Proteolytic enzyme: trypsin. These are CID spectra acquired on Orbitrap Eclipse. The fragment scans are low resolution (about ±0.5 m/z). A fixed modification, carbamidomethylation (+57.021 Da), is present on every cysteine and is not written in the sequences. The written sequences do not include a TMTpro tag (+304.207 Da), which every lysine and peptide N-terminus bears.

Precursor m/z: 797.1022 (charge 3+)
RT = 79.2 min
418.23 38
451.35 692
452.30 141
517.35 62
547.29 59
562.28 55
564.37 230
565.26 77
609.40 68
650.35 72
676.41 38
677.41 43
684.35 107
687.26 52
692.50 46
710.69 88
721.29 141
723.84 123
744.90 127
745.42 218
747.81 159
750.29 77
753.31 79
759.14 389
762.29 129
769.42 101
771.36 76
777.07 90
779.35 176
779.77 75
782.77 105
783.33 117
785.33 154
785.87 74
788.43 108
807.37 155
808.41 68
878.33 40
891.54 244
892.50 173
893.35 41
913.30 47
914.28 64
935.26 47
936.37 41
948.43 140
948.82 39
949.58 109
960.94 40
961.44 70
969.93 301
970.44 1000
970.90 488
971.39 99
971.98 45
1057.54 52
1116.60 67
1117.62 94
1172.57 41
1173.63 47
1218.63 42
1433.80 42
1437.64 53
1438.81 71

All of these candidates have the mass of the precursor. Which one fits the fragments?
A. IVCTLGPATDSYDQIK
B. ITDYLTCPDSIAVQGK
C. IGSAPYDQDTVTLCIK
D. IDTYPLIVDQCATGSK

A

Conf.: near certain, 99%
Identified fragments:
970.44  y5
451.35  y1
969.93  b15^2
891.54  b5
564.37  y2
892.50  b5 M+1
807.37  y4
721.29  y10^2
452.30  y1 M+1
948.43  b6
710.69  b11^2
565.26  y2 M+1
808.41  y4 M+1
609.40  b9^2
1116.60  b8
517.35  b2
547.29  y2-17
1057.54  y6
692.50  y3
677.41  b3
1172.57  y7
960.94  b15-18^2
418.23  b1